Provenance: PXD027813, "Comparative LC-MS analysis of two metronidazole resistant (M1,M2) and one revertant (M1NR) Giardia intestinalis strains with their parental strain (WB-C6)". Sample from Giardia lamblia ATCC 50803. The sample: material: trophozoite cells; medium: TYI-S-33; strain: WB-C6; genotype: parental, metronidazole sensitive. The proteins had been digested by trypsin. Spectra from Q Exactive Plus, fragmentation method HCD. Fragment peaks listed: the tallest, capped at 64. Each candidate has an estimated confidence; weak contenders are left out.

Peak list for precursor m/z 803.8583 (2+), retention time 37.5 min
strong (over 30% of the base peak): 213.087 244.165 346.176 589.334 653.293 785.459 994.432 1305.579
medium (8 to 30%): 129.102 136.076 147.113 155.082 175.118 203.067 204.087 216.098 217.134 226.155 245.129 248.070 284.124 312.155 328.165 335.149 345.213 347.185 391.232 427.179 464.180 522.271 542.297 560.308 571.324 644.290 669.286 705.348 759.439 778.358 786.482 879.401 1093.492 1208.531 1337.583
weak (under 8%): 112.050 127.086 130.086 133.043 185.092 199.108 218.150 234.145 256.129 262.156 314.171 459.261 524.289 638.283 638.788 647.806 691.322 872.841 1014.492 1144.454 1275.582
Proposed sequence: DSVPDVDTSSQEEAK
Probability: 99%
Competing matches: none close
Modified residues: none
Precursor mass error: +0.9 ppm
Bond coverage: 10 of 14
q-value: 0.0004
Protein: IAD-1alpha dynein heavy chain (GL50803_00100906, A8BUK9)
Residues: 2969-2983
Taxon: Giardia intestinalis
Observed mass: 1605.702 Da
Interpreted peaks: 147.113 [y_1], 218.150 [y_2], 691.322 [y_6], 778.358 [y_7], 879.401 [y_8], 994.432 [y_9], 1093.492 [y_10], 1208.531 [y_11], 1305.579 [y_12], 653.293 [y_12^2], 203.067 [b_2], 129.102 [y_1-H2O], 130.086 [y_1-NH3], 644.290 [y_12-H2O^2], 284.124 [b_3-H2O], 312.155 [int. VPD], 427.179 [int. PDVD]